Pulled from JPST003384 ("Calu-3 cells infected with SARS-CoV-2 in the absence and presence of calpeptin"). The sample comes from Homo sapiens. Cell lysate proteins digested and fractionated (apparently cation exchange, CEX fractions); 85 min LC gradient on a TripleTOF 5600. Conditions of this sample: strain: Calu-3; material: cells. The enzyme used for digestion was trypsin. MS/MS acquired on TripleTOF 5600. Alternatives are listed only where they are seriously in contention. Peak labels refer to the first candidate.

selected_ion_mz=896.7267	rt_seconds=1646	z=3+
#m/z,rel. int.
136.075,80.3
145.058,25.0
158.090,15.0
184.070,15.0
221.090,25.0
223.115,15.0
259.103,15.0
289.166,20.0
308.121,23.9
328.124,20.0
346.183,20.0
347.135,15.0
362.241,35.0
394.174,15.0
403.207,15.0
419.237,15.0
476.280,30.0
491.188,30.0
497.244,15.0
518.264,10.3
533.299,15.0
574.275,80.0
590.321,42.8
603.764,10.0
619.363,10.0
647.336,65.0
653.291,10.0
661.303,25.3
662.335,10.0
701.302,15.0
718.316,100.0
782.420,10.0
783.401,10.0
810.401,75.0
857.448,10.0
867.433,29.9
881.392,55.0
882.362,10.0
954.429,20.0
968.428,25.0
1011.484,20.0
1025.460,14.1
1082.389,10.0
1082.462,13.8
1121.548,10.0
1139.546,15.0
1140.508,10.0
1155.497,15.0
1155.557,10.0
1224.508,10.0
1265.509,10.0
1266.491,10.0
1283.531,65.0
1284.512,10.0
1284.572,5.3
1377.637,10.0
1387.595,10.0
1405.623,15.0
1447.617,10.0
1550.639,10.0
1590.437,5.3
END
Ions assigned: y3 at 289.17, y4 at 346.18, y5 at 403.21, y8 at 574.28, y9 at 661.30, y10 at 718.32, y11 at 881.39, y12 at 968.43, y14 at 1082.46, y17 at 1283.53, b1 at 362.24, b3 at 476.28, b4 at 533.30, b5 at 590.32, b6 at 647.34, b7 at 810.40, b8 at 867.43, b10 at 1011.48, b14 at 1405.62, y1-NH3 at 158.09, y10-NH3 at 701.30, y17-H2O at 1265.51, y17-NH3 at 1266.49, b14-H2O at 1387.60, a14 at 1377.64, int. GSGG at 259.10, imm Y at 136.08
ID: (itraq8)-GGGGGGYGSGGSSYGSGGGSYGSGGGGGGGR (confident, 99%)
PTMs: an iTRAQ 8-plex tag on the N-terminus
Matched intensity: 67%
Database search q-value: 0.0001
Species: Homo sapiens
Neutral mass: 2687.158 Da
Order taken from the database: S9-G10, G11-Y14, G15-G17, G29-R31